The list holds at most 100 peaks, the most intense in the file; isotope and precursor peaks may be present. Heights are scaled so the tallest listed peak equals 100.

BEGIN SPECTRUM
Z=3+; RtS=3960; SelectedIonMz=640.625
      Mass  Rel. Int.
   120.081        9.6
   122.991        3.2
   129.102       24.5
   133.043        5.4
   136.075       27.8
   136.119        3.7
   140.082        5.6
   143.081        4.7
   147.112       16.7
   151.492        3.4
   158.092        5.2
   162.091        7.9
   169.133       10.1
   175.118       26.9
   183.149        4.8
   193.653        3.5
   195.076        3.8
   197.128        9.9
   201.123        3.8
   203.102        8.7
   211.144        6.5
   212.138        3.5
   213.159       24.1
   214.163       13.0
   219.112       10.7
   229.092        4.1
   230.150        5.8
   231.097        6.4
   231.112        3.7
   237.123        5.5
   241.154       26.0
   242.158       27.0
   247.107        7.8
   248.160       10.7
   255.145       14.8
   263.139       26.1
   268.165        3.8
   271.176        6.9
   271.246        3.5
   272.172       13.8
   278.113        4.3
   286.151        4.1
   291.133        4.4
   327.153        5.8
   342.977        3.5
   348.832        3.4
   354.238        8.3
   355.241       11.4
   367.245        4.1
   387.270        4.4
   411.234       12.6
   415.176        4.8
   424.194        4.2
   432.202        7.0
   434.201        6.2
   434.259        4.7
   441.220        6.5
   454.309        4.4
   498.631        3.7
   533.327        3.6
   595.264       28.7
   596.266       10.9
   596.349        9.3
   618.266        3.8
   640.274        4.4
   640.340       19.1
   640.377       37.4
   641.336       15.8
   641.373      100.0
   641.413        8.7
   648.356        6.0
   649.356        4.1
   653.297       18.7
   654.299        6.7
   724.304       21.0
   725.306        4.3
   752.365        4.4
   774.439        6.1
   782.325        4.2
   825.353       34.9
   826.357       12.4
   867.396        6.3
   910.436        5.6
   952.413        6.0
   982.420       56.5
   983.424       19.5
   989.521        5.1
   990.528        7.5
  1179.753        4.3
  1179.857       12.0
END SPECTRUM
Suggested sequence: (+26.02)-SGNRPDVDDITEYC(+57.02)PR, 0.80
Observed mass: 1918.853 Da
Annotated peaks:
m/z 982.420: b9
m/z 825.353: y6
m/z 595.264: y4
m/z 136.075: imm Y
m/z 175.118: y1
m/z 724.304: y5
m/z 983.424: b9 isotope
m/z 653.297: b6
m/z 255.145: y2-NH3
m/z 272.172: y2
m/z 826.357: y6 isotope
m/z 596.266: y4 isotope
m/z 432.202: y3
m/z 654.299: b6 isotope
m/z 441.220: b4
m/z 867.396: b8
m/z 434.201: b8++
m/z 327.153: b6++
m/z 133.043: imm C(cam)
m/z 158.092: y1-NH3
m/z 415.176: y3-NH3
m/z 143.081: a2
m/z 752.365: b7
m/z 725.306: y5 isotope
m/z 424.194: b4-NH3

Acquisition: This one is from Homo sapiens. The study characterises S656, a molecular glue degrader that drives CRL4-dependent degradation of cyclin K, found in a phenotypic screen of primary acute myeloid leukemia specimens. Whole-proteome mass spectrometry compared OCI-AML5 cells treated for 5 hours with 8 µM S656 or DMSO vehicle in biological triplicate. Enzyme: trypsin. The instrument in this experiment was Q Exactive HF; ions were fragmented by HCD.